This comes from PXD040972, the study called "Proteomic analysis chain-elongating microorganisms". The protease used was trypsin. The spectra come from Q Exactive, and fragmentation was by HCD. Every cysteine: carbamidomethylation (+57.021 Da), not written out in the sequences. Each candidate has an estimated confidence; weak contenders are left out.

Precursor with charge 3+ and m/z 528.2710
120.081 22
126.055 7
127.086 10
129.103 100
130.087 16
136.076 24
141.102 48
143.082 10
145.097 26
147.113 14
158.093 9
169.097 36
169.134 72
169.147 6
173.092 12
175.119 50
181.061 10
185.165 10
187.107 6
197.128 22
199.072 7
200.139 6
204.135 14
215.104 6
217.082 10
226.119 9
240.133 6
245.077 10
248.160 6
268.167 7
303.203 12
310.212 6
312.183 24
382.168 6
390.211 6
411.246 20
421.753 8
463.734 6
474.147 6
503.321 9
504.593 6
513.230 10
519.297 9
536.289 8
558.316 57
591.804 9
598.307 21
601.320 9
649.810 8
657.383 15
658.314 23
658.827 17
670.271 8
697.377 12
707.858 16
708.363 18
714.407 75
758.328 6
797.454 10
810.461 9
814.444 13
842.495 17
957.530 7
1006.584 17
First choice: APVDENDKGVFVHR
Conf.: confident, 99%
Molecular formula: C69H107N21O22; Monoisotopic mass: 1581.7900 Da; Mass error: +0.8 ppm; Matched intensity: 54%; Backbone bonds with an ion: 11 of 13; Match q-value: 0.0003; Observed mass: 1581.791 Da; Residues the ladder does not order: D4-E5, V12-H13
Ion assignments:
y6: 714.407
int. PV-CO: 169.134
y4: 558.316
y1: 175.119
a2: 141.102
b2: 169.097
int. PV: 197.128
F immonium: 120.081
y3: 411.246
y12++ isotope: 708.363
y7: 842.495
y12++: 707.858
y5: 657.383
y6-NH3: 697.377
int. DE: 245.077
int. DE-CO: 217.082
y1-NH3: 158.093
y10-H2O++: 591.804
y9++: 536.289
y11-NH3++: 649.810
y7++: 421.753
int. PVDEND: 670.271
b3: 268.167
y8: 957.530
int. VD: 215.104
int. DEND: 474.147
y13+++: 504.593
int. VD-CO: 187.107